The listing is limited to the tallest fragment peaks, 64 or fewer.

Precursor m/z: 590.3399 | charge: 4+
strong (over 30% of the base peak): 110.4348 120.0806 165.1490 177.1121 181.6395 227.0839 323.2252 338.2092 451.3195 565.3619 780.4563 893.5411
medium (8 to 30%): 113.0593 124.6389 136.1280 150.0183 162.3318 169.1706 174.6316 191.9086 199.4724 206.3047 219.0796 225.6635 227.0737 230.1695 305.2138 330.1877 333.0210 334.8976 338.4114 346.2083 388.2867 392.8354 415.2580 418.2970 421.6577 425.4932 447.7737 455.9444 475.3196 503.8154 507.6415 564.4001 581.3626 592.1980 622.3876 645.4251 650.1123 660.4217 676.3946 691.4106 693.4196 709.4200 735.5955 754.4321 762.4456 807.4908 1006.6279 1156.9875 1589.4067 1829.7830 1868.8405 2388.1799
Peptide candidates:
- (+304.21)-LGFSALLM(+15.99)AGLDGVQNK(+304.21) [confident]
Mods: a TMTpro tag on the N-terminus, oxidation on M8 and a TMTpro tag on K17 | Calculated mass: 2357.3274 Da | Error: +1.3 ppm | Matched intensity: 43% | Bonds covered: 10 of 16 | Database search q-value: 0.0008 | Neutral mass: 2357.330 Da | Stretches of unproven order: M8-V14
Fragment annotation: 451.32 -> y1; 565.36 -> y2; 693.42 -> y3; 418.30 -> b1; 475.32 -> b2; 622.39 -> b3; 709.42 -> b4; 780.46 -> b5; 893.54 -> b6; 1006.63 -> b7; 676.39 -> y3-NH3; 691.41 -> b4-H2O; 762.45 -> b5-H2O; 219.08 -> internal M(+15.99)A; 120.08 -> imm(F); 305.21 -> whole tag

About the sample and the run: For digestion, trypsin was used. The instrument used was Orbitrap Exploris 480. Note that fragments of known charge are reported as if singly charged.